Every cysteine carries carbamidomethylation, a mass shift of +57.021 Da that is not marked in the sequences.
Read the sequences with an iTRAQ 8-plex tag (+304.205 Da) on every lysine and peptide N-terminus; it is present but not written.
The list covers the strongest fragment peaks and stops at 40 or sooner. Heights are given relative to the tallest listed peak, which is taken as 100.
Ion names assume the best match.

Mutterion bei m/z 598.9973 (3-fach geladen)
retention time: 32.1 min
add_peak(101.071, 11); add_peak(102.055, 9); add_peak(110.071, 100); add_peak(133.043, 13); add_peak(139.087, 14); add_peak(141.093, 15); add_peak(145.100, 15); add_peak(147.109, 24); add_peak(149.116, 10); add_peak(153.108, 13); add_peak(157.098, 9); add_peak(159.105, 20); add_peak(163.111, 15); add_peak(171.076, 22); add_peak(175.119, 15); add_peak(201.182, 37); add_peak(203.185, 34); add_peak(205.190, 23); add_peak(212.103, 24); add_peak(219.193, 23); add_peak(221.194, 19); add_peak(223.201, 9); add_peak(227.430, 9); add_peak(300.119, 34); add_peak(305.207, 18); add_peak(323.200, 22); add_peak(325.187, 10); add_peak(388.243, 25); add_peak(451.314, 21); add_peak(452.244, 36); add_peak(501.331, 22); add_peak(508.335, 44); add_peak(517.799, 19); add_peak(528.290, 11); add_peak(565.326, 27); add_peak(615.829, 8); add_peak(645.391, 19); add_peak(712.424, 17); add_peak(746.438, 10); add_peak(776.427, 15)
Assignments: 451.314 is y1 +K, 508.335 is y2 +G, 645.391 is y3 +H, 323.200 is y3++, 746.438 is y4 +T, 615.829 is y8++, 452.244 is b1 +M[Oxidation], 565.326 is b2 +I, 776.427 is b4 +PN, 501.331 is b2-CH4SO, 712.424 is b4-CH4SO, 325.187 is int(IPN), 110.071 is imm. H, 133.043 is imm. C(cam), 305.207 is cleaved tag
Peptide matches:
1. M[Oxidation]IPNLCTHGK (confidence 99%)
PTMs: oxidation on M1
Calculated mass: 1793.9742 Da
Share of listed intensity explained: 46%
Bonds covered: 7 of 9
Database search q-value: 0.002
Observed mass: 1793.970 Da
Residues the ladder does not order: P3-N4, L5-C6

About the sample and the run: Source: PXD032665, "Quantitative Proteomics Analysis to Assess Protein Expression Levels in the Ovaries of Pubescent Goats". The material is from Capra hircus. The sample: strain: Anhui white goat; material: ovary; itraq mix: prepubertal and pubertal ovaries. The digesting enzyme was trypsin. The mass spectrometer used for acquisition was Q Exactive HF.